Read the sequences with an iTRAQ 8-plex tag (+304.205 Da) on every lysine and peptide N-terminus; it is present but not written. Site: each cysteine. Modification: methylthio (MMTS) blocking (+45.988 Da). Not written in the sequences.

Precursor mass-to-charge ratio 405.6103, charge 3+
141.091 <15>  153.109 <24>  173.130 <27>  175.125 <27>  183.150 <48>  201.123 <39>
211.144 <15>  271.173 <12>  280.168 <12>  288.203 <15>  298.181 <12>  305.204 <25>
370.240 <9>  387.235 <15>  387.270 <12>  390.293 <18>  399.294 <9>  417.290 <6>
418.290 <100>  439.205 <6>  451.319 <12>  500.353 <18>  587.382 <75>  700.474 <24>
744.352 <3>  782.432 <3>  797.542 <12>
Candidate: IPISLVLR
Certainty: 0.99
PTMs: only the fixed ones | Formula: C50[13C]7H103N14[15N]O13 | Monoisotopic mass: 1213.8065 Da | Backbone bonds with an ion: 6 of 7 | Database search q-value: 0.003 | Protein's organism: Homo sapiens | Measured neutral mass: 1213.809 Da
Identified fragments:
PI-CO internal 183.150
IS internal 201.123
PI internal 211.144
y2-NH3 271.173
y2 288.203
y3-NH3 370.240
y3 387.270
b1 418.290
y4 500.353
y5 587.382
y6 700.474

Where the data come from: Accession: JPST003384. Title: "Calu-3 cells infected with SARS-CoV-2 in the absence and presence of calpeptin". Sample from Homo sapiens. Sample conditions: strain: Calu-3; material: cells. Protease: trypsin. Acquisition was done on TripleTOF 5600.